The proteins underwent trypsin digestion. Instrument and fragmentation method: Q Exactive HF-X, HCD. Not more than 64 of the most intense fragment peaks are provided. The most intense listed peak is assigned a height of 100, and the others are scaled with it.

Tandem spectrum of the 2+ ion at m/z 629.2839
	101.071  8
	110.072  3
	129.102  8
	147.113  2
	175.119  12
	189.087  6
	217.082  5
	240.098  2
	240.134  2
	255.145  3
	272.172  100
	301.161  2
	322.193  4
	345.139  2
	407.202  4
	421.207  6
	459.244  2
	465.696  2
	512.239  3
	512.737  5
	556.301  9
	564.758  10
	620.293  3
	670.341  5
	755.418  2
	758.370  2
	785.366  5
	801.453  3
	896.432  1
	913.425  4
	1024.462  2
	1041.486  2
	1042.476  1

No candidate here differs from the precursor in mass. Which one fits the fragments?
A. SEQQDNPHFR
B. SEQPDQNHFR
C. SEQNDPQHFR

A - SEQQDNPHFR.

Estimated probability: 99%
Assignments: Imm-Q at 101.071, Imm-H at 110.072, y1 at 175.119, a2 at 189.087, b2 at 217.082, b3 at 345.139, y3 at 459.244, y8-H2O++ at 512.239, y8-NH3++ at 512.737, y4 at 556.301, y5 at 670.341, y6 at 785.366, y7 at 913.425, y8-NH3 at 1024.462, y8 at 1041.486